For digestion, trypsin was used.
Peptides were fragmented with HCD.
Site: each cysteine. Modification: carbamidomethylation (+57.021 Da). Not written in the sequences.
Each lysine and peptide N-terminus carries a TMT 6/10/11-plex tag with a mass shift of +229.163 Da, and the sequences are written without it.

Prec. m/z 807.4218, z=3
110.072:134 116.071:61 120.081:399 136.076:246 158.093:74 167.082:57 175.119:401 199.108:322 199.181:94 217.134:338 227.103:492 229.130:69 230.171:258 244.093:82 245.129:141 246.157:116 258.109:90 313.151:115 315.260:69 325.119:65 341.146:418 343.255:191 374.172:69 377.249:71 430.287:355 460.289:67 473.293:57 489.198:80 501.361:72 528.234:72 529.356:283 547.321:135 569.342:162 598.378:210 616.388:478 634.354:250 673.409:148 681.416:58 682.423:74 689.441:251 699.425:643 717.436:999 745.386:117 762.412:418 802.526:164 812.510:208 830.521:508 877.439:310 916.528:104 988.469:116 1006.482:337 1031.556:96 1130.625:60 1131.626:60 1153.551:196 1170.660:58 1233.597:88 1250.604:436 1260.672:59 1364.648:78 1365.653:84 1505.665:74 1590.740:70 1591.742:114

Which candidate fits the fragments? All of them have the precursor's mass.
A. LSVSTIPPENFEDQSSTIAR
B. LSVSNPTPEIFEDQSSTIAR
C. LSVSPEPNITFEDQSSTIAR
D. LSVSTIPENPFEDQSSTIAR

LSVSTIPENPFEDQSSTIAR (D).

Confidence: almost certain
Peaks accounted for:
175.119 y1
246.157 y2
460.289 y4
547.321 y5
634.354 y6
762.412 y7
877.439 y8
1006.482 y9
1153.551 y10
1250.604 y11
1364.648 y12
1590.740 y14
343.255 b1
430.287 b2
529.356 b3
616.388 b4
717.436 b5
830.521 b6
1170.660 b9
158.093 y1-NH3
229.130 y2-NH3
745.386 y7-NH3
988.469 y9-H2O
598.378 b4-H2O
699.425 b5-H2O
812.510 b6-H2O
315.260 a1
501.361 a3
689.441 a5
802.526 a6
199.108 internal PE-CO
217.134 internal PF-CO
227.103 internal PE
244.093 internal EN
245.129 internal PF
341.146 internal PEN
374.172 internal PFE
489.198 internal PFED
120.081 F immonium
230.171 cleaved tag
1365.653 y12 iso1
1591.742 y14 iso1